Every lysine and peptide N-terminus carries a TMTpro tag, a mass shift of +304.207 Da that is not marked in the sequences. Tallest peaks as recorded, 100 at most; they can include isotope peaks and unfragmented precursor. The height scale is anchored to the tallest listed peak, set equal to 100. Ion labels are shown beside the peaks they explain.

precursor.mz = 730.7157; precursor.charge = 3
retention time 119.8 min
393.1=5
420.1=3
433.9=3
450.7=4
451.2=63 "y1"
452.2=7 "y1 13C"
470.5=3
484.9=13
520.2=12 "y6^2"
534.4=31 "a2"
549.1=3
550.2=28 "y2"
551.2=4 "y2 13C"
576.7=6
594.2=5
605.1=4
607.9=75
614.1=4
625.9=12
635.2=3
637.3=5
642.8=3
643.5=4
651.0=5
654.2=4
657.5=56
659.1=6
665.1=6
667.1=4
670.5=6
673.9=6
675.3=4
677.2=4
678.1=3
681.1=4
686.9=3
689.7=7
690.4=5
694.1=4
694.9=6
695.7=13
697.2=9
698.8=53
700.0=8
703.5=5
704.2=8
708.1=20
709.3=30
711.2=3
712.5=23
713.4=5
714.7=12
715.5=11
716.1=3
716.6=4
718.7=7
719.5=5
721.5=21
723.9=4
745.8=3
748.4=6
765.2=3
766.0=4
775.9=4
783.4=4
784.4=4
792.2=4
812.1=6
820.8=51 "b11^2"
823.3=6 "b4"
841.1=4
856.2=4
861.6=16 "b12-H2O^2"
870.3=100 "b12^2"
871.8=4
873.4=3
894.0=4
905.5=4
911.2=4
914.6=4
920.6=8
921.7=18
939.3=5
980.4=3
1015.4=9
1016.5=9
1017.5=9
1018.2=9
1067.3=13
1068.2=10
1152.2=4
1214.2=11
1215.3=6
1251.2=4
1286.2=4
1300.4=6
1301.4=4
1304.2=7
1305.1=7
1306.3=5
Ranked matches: {"QENFAEEVM(ox)NQVK": 0.99}
Calculated mass: 2189.1284 Da
Precursor mass error: -1.4 ppm
Matched intensity: 30%
Bonds covered: 4 of 12
Neutral mass: 2189.125 Da
Order not shown by the fragments: Q1-F4, A5-E7, V8-Q11

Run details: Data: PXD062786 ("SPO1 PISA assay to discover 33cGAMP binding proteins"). The sample material stems from Bacillus phage SPO1. Sample details: material: phage-infected cell lysate; extract: soluble protein after heat treatment (PISA); multiplexed conditions: buffer control, 3′3′-cGAMP 200 µM, 3′3′-cGG 200 µM; heat gradient 48–58 °C. Digestion protease: trypsin. MS2 spectra: CID, acquired on Orbitrap Eclipse. Low-resolution MS/MS; allow 0.5 m/z on fragment masses.